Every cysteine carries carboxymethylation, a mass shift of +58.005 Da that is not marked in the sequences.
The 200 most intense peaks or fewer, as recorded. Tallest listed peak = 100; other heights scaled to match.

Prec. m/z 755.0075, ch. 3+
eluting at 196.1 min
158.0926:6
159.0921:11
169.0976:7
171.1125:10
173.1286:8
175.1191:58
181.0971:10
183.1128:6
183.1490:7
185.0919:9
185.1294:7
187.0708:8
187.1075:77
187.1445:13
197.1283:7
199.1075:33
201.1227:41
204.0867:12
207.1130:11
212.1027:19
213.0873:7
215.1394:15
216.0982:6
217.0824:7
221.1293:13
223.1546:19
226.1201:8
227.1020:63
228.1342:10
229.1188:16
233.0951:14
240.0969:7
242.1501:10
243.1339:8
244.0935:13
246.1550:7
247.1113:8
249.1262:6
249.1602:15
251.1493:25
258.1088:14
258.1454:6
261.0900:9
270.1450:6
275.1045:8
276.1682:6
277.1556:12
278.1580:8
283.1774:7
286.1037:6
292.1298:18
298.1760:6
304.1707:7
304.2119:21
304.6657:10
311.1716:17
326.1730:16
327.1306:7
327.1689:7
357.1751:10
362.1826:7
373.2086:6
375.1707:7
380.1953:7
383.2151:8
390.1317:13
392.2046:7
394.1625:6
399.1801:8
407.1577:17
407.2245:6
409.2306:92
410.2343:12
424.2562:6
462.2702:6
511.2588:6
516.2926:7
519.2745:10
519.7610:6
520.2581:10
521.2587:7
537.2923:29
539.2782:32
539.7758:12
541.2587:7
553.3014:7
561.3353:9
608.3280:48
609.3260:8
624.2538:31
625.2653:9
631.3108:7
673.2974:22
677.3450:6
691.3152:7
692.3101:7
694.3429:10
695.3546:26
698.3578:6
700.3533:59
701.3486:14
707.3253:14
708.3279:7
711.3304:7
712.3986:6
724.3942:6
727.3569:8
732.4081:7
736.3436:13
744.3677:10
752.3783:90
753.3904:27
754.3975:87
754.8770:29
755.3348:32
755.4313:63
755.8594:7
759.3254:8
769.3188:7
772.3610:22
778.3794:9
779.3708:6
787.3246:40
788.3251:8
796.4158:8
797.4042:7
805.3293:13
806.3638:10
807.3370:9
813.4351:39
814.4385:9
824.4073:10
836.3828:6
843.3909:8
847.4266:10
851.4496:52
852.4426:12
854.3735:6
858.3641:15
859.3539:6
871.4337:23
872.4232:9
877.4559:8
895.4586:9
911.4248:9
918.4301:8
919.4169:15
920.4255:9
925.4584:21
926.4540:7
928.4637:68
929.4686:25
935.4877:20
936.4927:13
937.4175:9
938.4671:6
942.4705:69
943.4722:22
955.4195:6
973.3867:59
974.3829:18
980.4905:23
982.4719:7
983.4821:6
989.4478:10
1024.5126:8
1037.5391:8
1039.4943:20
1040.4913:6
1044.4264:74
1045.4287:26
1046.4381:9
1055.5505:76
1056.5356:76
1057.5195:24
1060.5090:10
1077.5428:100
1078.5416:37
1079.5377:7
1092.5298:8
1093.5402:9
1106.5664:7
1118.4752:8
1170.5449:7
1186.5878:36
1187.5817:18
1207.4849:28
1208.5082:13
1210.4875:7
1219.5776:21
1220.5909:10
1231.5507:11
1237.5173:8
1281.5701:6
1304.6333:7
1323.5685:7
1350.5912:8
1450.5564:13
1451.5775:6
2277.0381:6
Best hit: HLEEDYADAYQDLYQPHR
Match confidence: secure
Elemental formula: C100H139N27O34
Theoretical neutral mass: 2261.9978 Da
Precursor mass error: +1.3 ppm
Matched intensity: 30%
Bonds covered: 14 of 17
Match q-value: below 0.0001
Fragment ions: y1-NH3 158.0926, y1 175.1191, a2 223.1546, b2 251.1493, int(ADA) 258.1088, int(QDL) 357.1751, b3-H2O 362.1826, b3 380.1953, y3-NH3 392.2046, b6^2+ 394.1625, int(YQD) 407.1577, y6^2+ 407.2245, y3 409.2306, y3 isotope 410.2343, y4-H2O 519.2745, y8-H2O^2+ 519.7610, y4-NH3 520.2581, y4-NH3 isotope 521.2587, y4 537.2923, b5 624.2538, y5 700.3533, a6 759.3254, b6-H2O 769.3188, b6 787.3246, b6 isotope 788.3251, y6-NH3 796.4158, y6 813.4351, y6 isotope 814.4385, b7 858.3641, y7-NH3 911.4248, y7 928.4637, y7 isotope 929.4686, b8 973.3867, b8 isotope 974.3829, y8-NH3 1039.4943, y8-NH3 isotope 1040.4913, b9 1044.4264, b9 isotope 1045.4287, b9 2nd isotope 1046.4381, y8 1056.5356, b10 1207.4849, y9 1219.5776, y9 isotope 1220.5909, b12 1450.5564

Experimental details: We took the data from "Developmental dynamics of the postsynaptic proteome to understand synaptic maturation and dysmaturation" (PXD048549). The study's record names Callithrix jacchus and Mus musculus. Conditions of this sample: health: normal; time: adult; extract: postsynaptic density fraction. Proteolysis was carried out with trypsin. Spectra from Q Exactive HF-X, fragmentation method HCD.